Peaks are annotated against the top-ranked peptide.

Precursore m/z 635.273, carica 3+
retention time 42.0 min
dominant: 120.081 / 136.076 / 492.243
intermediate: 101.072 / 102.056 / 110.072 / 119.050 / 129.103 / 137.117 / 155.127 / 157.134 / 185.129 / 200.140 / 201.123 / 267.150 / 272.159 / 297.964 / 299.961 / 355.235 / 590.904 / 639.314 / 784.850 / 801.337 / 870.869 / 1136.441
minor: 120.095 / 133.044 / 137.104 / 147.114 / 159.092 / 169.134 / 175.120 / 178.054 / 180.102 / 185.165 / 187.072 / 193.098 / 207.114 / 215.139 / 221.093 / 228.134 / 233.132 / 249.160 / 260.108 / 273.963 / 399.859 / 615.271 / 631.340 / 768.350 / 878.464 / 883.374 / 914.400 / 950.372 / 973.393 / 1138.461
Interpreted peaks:
m/z 102.056: immonium E
m/z 120.081: immonium F
m/z 136.076: immonium Y
m/z 185.129: y1
m/z 187.072: int AD
m/z 193.098: a2
m/z 221.093: b2
m/z 272.159: y2
m/z 492.243: y4
m/z 639.314: y5
m/z 768.350: y6
m/z 784.850: y13²⁺
m/z 870.869: y15²⁺
m/z 883.374: y7
m/z 950.372: b8
m/z 1136.441: b10
Interpretation: YGDFR(+10.01)ADDADEFGYSR(+10.01)
Estimated confidence: secure
PTMs: a heavy SILAC label on R5 and a heavy SILAC label on R16; Chemical formula: C70[13C]12H110N14[15N]8O30; Explained intensity: 52%; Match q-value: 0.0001; Protein: Staphylococcal nuclease domain-containing protein 1 (SND1, Q7KZF4); Protein positions: 895-910; Observed mass: 1902.797 Da; Stretches of unproven order: F4-D8, G13-Y14

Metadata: Sample details: organism: Homo sapiens; hepatitis C virus; strain: Huh7.5; material: cell lysate streptavidin pull-down; extract: biotinylated proteins, streptavidin enrichment, in-gel trypsin digest. Peptides were produced with trypsin as the protease. Mass spectrometer Q Exactive, fragmentation HCD.